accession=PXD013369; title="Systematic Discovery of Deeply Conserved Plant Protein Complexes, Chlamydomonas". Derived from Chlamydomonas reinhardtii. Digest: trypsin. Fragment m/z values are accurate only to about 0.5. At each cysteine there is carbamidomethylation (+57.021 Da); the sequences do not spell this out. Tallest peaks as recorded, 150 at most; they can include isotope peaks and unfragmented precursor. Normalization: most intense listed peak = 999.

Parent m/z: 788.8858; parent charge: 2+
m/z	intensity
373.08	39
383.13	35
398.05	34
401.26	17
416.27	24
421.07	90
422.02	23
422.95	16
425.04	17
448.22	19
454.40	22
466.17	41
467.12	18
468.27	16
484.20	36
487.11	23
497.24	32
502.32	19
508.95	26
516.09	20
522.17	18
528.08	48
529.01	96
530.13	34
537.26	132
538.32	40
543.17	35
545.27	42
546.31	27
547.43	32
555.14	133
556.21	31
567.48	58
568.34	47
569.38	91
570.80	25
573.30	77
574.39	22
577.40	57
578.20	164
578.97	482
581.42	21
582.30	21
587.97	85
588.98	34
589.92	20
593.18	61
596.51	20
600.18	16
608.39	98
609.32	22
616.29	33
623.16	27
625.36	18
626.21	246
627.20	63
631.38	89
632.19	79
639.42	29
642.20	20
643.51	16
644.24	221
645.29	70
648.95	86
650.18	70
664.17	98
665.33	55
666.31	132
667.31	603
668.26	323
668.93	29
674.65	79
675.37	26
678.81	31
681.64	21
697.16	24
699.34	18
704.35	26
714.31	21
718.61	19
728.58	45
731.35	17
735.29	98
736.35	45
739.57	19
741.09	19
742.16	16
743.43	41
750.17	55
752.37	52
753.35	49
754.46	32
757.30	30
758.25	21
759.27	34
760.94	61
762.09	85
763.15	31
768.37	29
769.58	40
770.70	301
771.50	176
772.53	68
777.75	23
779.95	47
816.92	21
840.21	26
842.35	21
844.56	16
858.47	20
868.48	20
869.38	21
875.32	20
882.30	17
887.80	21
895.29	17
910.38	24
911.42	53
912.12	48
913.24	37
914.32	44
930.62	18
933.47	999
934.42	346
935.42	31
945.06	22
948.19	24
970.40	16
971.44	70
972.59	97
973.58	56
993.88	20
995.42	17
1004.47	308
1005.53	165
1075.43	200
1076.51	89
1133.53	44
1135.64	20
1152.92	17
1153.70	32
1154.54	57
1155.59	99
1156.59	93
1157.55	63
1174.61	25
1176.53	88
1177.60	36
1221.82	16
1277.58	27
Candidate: EVATTAAPTAAAM[Oxidation]EAR
Confidence in the match: confident, 99%
Modified residues: oxidation on M13
Elemental formula: C64H109N19O25S
Calculated monoisotopic mass: 1575.7563 Da
Precursor error: +0.5 ppm
Explained intensity: 36%
Order not shown by the fragments: E1-A3, P8-T9, A12-R16
Assignments:
* 933.47 = y9
* 934.42 = y9 isotope
* 1004.47 = y10
* 626.21 = b7-18
* 644.24 = b7
* 1075.43 = y11
* 1005.53 = y10 isotope
* 555.14 = b6-18
* 664.17 = y6
* 735.29 = y7
* 1076.51 = y11 isotope
* 1176.53 = y12
* 573.30 = b6
* 645.29 = b7 isotope
* 627.20 = b7-18 isotope
* 593.18 = y5
* 665.33 = y6 isotope
* 736.35 = y7 isotope
* 545.27 = a6
* 484.20 = b5-18
* 1177.60 = y12 isotope
* 383.13 = b4-18
* 616.29 = a7
* 556.21 = b6-18 isotope
* 1277.58 = y13
* 574.39 = b6 isotope
* 842.35 = b9